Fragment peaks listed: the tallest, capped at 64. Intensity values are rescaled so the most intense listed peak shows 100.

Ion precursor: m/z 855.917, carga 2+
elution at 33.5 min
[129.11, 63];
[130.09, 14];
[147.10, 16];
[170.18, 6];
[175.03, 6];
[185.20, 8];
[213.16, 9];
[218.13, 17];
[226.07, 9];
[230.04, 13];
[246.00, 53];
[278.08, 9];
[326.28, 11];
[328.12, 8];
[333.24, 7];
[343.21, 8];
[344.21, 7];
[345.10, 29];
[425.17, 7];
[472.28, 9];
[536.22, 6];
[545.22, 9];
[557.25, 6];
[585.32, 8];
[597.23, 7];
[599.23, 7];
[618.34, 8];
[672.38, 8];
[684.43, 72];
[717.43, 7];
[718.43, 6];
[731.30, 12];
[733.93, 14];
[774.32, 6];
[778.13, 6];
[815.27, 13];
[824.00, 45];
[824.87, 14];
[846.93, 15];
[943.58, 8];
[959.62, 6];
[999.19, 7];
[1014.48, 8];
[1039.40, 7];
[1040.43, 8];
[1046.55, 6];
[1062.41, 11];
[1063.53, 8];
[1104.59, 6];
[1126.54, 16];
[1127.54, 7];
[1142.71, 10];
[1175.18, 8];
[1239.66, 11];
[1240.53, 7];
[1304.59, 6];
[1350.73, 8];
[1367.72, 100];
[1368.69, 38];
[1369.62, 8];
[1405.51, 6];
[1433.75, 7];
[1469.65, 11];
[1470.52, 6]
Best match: KLTELSM(+15.99)QDEELMK (moderate, 75%) or KLTELSMQDEELM(+15.99)K (very weak, 25%)
From protein: Mitochondrial import inner membrane translocase subunit Tim10 (Timm10, P62073) | Location: 68-81 | Organism: Mus musculus
Assignments, taking the likeliest candidate: 129.11: y1-H2O; 147.10: y1; 278.08: y2; 326.28: b3-NH3; 343.21: b3; 472.28: b4; 557.25: a5; 585.32: b5; 672.38: b6; 717.43: b12++; 846.93: precursor-H2O++; 1039.40: y8; 1062.41: b9; 1063.53: b9 M+1; 1126.54: y9; 1127.54: y9 M+1; 1239.66: y10; 1240.53: y10 M+1; 1433.75: b12; 1469.65: y12; 1470.52: y12 M+1

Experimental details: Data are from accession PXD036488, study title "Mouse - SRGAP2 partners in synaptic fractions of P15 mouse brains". The sample comes from Mus musculus. Sample conditions: strain: Swiss; material: brain synaptic membrane fraction; time: postnatal day 15; extract: co-immunoprecipitation, on-bead tryptic digest. Proteins were cut into peptides with trypsin. How were the spectra acquired? On Orbitrap Fusion, using HCD. Fragments were measured at unit resolution, so match them within 0.5 m/z.